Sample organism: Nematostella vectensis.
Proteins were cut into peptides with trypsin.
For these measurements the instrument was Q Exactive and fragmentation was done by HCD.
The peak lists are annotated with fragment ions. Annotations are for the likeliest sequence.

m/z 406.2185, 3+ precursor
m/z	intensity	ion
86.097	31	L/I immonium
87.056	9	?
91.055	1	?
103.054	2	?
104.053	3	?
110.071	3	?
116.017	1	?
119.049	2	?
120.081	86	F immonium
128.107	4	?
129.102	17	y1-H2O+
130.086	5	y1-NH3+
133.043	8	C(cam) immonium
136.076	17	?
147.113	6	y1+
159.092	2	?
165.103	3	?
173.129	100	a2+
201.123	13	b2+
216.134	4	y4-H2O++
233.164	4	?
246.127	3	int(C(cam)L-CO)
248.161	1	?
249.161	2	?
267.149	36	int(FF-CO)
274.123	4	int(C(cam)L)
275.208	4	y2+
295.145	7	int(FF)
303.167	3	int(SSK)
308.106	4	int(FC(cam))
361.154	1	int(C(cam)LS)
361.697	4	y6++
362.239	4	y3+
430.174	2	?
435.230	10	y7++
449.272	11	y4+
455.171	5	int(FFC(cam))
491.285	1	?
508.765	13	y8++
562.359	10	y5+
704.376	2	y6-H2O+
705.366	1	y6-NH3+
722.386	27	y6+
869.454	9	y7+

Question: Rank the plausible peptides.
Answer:
1. SLFFC(cam)LSSKK (prob. 0.99)

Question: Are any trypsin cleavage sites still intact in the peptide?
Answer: 1, located after K9.

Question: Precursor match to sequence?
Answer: theoretical_mz=406.2180; error=+1.2 ppm.

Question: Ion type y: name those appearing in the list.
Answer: y1, y2, y3, y4, y5, y6, y7 and y8.